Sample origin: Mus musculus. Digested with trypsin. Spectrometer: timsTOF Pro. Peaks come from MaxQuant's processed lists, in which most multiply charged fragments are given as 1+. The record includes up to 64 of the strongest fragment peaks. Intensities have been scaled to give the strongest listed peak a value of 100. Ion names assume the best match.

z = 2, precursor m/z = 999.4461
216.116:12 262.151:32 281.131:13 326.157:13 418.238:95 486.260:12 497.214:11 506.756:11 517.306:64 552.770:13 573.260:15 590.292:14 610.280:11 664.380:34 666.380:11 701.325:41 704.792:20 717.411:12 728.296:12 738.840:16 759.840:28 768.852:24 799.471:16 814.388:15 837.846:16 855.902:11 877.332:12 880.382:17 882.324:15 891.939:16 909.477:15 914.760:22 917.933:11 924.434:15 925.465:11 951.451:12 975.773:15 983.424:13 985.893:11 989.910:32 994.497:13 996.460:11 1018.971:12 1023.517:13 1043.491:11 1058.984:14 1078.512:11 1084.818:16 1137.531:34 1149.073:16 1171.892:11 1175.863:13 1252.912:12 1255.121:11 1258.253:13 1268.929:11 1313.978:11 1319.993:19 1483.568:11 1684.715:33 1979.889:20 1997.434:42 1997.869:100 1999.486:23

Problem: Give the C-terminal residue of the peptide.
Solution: Arginine, R.

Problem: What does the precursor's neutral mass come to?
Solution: Evaluating 2 × (m/z − 1.00728) gives 1996.878 Da.

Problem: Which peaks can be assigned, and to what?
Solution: precursor = 1997.869, y4 = 418.238, y5 = 517.306, b6 = 701.325, y6 = 664.380, y10 = 1137.531, y14 = 1684.715, y2 = 262.151, y12-NH3²⁺ = 704.792, b5 = 573.260

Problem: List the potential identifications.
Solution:
1. VDVMQQC(+57.02)DDGWFVGVSR: confident, 99%

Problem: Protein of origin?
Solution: Vinexin (Sorbs3, Q9R1Z8), residues 701 to 717.